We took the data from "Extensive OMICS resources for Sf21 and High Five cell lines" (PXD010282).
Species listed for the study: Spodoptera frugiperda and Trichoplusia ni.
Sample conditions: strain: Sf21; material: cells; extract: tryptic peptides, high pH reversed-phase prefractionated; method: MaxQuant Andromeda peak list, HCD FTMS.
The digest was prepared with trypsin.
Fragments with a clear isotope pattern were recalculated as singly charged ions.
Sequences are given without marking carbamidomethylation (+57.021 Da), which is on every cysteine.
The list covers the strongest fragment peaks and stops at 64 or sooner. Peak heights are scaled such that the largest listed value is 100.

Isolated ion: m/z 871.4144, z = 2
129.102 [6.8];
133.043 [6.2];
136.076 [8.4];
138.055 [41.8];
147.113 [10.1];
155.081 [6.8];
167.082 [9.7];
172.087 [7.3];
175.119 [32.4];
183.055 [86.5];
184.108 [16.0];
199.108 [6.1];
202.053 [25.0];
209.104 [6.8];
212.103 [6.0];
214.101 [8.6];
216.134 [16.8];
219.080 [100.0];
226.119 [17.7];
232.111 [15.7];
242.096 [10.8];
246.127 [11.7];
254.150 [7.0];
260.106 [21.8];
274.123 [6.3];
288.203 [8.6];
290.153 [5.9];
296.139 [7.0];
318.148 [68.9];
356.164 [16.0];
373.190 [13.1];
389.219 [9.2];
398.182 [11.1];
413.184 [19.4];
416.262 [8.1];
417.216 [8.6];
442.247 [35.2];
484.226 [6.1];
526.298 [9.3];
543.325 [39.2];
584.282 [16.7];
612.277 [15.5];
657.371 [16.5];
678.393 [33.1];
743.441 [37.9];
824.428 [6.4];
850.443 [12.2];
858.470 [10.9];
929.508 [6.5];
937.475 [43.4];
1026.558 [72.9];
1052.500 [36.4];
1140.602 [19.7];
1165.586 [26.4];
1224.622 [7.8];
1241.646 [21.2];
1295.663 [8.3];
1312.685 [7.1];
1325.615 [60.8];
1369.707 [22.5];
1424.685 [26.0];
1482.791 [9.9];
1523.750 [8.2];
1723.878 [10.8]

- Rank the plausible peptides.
  #1 AM[Oxidation]VVCLDSGDYVQIR, 99%

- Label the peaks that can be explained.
  y1 = 175.119; y2 = 288.203; y3 = 416.262; y5 = 678.393; y7 = 850.443; y8 = 937.475; y9 = 1052.500; y10 = 1165.586; y11 = 1325.615; y12 = 1424.685; y13 = 1523.750; b2 = 219.080; b3 = 318.148; b4 = 417.216; b2-CH4SO = 155.081; b3-CH4SO = 254.150; a3 = 290.153; a4 = 389.219; internal-VCL = 373.190; Imm-C(cam) = 133.043; Imm-Y = 136.076

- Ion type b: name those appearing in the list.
  b2, b3 and b4.